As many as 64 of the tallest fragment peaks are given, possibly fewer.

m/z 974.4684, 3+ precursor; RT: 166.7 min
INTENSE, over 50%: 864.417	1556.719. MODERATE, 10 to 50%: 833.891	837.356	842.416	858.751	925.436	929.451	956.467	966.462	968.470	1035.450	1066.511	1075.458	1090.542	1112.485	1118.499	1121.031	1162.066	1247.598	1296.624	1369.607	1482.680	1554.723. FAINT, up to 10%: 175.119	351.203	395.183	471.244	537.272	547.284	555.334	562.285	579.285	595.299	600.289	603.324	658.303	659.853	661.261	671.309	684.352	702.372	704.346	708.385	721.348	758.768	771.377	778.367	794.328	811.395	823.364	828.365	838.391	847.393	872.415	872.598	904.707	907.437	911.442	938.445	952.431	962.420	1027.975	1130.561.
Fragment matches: 175.12: y1 +R, 537.27: y5, 684.35: y6 +F, 771.38: y7 +S, 842.42: y8 +A, 929.45: y9 +S, 1066.51: y10 +H, 1482.68: y14, 833.89: y16++ +LA, 1027.98: y20++, 1121.03: y21++ +W, 1247.60: y24++ +PGV, 864.42: y25+++ +P, 968.47: b9, 911.44: y9-H2O, 1112.49: y21-NH3++, 351.20: int(PPGV)
First choice: QTTPPGVWTTADLASQNSHSASFASGFR
Chance of being right: 90%
Calculated mass: 2920.3740 Da
Precursor error: +3.2 ppm
Cleavages seen: 14 of 27
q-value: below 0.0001
Precursor neutral mass: 2920.383 Da
Order not shown by the fragments: Q1-T3, P5-V7, T10-D12, L13-A14, S15-S18, A24-F27

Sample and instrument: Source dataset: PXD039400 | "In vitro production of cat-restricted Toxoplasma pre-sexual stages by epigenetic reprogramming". The study's record names Homo sapiens and Toxoplasma gondii RH. Sample conditions: strain: RH AP2XII-1 mAID / AP2XI-2 mAID; material: infected human foreskin fibroblast cells; genotype: AP2XII-1 and AP2XI-2 conditional double knockdown (auxin-inducible degron); treatment: indole-3-acetic acid (AP2 depletion); time: 48 h; medium: DMEM with 10% fetal bovine serum. Peptides were generated by digestion with trypsin. Spectrometer: Q Exactive HF.